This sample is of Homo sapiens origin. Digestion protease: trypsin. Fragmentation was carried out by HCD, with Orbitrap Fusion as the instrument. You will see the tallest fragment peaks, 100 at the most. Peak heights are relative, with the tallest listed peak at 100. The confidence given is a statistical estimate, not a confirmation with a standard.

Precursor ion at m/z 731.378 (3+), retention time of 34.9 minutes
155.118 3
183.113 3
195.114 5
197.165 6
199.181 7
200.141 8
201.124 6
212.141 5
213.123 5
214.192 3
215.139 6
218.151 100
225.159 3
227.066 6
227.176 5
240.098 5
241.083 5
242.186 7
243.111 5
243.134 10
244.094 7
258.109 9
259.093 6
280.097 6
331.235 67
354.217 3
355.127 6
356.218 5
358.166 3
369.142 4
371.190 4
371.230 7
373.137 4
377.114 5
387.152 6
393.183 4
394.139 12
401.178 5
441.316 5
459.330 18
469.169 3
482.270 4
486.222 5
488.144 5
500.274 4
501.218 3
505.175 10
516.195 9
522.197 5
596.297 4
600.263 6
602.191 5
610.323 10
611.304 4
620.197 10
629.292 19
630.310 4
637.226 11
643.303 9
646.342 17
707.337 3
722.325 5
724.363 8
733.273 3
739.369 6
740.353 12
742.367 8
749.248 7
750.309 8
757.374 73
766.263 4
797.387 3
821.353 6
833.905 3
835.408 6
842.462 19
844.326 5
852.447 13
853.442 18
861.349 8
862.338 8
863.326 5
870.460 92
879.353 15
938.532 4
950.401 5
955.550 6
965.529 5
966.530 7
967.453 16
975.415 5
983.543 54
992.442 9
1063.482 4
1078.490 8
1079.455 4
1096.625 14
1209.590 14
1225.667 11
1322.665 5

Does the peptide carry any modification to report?
Yes, this peptide has trioxidation on C14.

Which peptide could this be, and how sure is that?
KLEEEQIILEDQNC(+47.98)KLAK, strong

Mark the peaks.
internal II-CO (199.181); y2-H2O (200.141); y2-NH3 (201.124); a2 (214.192); internal LE-CO (215.139); y2 (218.151); b2-NH3 (225.159); internal II (227.176); internal EQ-H2O (240.098); internal EE-H2O (241.083); b2 (242.186); internal QN (243.111); internal LE (243.134); internal DQ (244.094); internal EQ (258.109); internal EE (259.093); internal C(+47.98)K (280.097); y3 (331.235); internal EDQ-H2O (355.127); internal ILE (356.218); internal EEQ-H2O (369.142); internal EQI (371.190); b3 (371.230); internal EDQ (373.137); internal EEQ (387.152); internal C(+47.98)KL (393.183); internal NC(+47.98)K (394.139); y4-H2O (441.316); y4 (459.330); internal LEDQ (486.222); b4 (500.274); internal LEEE (501.218); internal EEEQ (516.195); internal QNC(+47.98)K (522.197); y5 (610.323); b5-H2O (611.304); y6-NH3 (707.337); y6 (724.363); b6-H2O (739.369); b6-NH3 (740.353); b6 (757.374); y7-NH3 (835.408); a7 (842.462); b7-H2O (852.447); b7 (870.460); a8 (955.550); b8-H2O (965.529); y8 (967.453); b8 (983.543); y9-H2O (1078.490); b9 (1096.625); y10 (1209.590); b10 (1225.667); y11 (1322.665)

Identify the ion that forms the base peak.
Assignment for m/z 218.151: y2, i.e. the last 2 residues (AK), charge 1+.

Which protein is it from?
Myosin-9 (MYH9, P35579), residues 975 to 992.

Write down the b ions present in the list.
b2, b3, b4, b6, b7, b8, b9 and b10.